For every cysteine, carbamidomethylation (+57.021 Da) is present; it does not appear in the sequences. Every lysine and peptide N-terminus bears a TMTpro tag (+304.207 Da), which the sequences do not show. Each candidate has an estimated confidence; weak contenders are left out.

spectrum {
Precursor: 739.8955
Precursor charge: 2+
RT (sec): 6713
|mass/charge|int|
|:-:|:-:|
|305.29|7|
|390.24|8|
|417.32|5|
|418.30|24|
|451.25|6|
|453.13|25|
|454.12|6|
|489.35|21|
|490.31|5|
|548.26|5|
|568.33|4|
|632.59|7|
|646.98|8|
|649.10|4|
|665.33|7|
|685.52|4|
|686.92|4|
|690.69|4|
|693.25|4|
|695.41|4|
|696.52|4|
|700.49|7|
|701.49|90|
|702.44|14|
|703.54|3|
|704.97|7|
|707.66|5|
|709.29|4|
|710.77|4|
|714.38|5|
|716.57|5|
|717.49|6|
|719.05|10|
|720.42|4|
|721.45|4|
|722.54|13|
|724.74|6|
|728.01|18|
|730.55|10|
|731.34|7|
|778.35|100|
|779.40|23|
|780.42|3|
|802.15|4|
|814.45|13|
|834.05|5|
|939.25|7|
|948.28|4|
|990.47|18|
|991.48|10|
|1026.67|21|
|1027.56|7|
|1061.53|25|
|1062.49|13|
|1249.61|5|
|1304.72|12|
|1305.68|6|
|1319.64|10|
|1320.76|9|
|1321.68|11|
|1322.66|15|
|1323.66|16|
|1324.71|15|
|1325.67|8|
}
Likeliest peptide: IAPDLPDYDR
Estimated confidence: very high
Lower-ranked matches: nothing close
Elemental formula: C60[13C]7H104N14[15N]2O21
Theoretical neutral mass: 1477.7737 Da
Backbone bonds with an ion: 6 of 9
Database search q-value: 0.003
Source protein: DISP complex protein LRCH3 (LRCH3, Q96II8)
Fragment matches: 418.30 = b1; 453.13 = y3; 454.12 = y3 isotope; 489.35 = b2; 490.31 = b2 isotope; 665.33 = y5; 701.49 = b4; 702.44 = b4 isotope; 778.35 = y6; 779.40 = y6 isotope; 814.45 = b5; 990.47 = y8; 991.48 = y8 isotope; 1026.67 = b7; 1027.56 = b7 isotope; 1061.53 = y9; 1062.49 = y9 isotope; 1304.72 = b9; 1305.68 = b9 isotope

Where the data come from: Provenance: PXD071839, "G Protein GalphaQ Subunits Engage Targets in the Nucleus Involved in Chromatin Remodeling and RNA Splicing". Organism(s): Homo sapiens. Cleavage enzyme: trypsin. Fragmentation: CID; instrument: Orbitrap Fusion. MS2 resolution: low (0.5 m/z tolerance).